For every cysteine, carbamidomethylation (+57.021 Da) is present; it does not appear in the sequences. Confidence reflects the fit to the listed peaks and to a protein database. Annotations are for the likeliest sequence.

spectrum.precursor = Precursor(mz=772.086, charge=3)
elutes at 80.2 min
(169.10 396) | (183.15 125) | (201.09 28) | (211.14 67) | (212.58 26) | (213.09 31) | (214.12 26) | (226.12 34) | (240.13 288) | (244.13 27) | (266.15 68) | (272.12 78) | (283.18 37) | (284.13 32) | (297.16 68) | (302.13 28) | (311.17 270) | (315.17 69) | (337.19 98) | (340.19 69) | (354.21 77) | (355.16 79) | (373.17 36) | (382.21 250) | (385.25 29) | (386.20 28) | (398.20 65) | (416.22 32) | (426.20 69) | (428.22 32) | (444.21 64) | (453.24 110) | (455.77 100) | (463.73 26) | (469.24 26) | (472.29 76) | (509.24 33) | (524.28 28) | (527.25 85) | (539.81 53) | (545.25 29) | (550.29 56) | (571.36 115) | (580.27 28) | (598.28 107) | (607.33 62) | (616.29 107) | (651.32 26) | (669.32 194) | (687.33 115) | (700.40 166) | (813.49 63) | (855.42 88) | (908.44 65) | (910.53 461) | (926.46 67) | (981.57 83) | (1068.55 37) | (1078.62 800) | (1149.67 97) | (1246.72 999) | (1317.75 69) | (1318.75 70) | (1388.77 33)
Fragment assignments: 385.25: y3, 472.29: y4, 571.36: y5, 700.40: y6, 813.49: y7, 910.53: y8, 455.77: y8 2+, 981.57: y9, 1078.62: y10, 539.81: y10 2+, 1149.67: y11, 1246.72: y12, 1317.75: y13, 1388.77: y14, 272.12: b3, 373.17: b4, 444.21: b5, 545.25: b6, 616.29: b7, 687.33: b8, 855.42: b10, 926.46: b11, 1068.55: b13, 355.16: b4-H2O, 426.20: b5-H2O, 527.25: b6-H2O, 598.28: b7-H2O, 669.32: b8-H2O, 908.44: b11-H2O, 244.13: a3, 416.22: a5, 169.10: int. AP, 183.15: int. PL-CO, 201.09: int. AE, 211.14: int. PL, 214.12: int. AAA, 240.13: int. AAP, 266.15: int. PAP, 284.13: int. AET-H2O, 302.13: int. AET, 311.17: int. AAPA, 315.17: int. ATAA, 337.19: int. APAP, 340.19: int. PLE, 382.21: int. PAAAA, 1318.75: y13 isotope
Likeliest peptide: AAETATAAPAAAAPAPAPLEVSPLR
Confidence: 99%
Mods: none; Formula: C102H168N28O33; Monoisotopic mass: 2313.2329 Da; Matched intensity: 89%; Bonds covered: 19 of 24; Neutral mass: 2313.236 Da

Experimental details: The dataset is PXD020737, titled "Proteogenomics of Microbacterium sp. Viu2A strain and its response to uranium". The specimen is from Microbacterium sp. Sample conditions: strain: Viu2A. Digestion protease: trypsin. MS instrument: Q Exactive HF.